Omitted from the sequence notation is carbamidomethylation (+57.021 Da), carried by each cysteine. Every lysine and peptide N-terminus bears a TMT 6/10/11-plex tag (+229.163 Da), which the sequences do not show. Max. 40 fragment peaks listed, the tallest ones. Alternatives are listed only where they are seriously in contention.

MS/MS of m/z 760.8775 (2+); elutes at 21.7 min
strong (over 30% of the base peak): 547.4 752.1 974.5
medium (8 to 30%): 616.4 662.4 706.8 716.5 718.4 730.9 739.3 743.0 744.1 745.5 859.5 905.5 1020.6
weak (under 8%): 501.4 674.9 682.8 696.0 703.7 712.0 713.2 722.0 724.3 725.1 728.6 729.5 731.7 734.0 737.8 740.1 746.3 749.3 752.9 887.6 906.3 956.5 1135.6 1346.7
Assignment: RDDQDDVSSVR (99%)
PTMs: only the fixed ones; Chemical formula: C57[13C]4H102N19[15N]O25; Monoisotopic mass: 1519.7430 Da; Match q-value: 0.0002; Protein's organism: Homo sapiens; Order taken from the database: Q4-D5, V7-V10
Ion assignments: 547.4 y5, 662.4 y6, 905.5 y8, 1020.6 y9, 1135.6 y10, 501.4 b2, 616.4 b3, 859.5 b5, 974.5 b6, 1346.7 b10, 887.6 y8-H2O, 956.5 b6-H2O, 716.5 a4, 752.1 parent-H2O^2, 906.3 y8 iso1

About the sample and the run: The sample was prepared from Homo sapiens. The digesting enzyme was trypsin. Which instrument and fragmentation? Orbitrap Fusion Lumos and CID. MS2 resolution: low (0.5 m/z tolerance).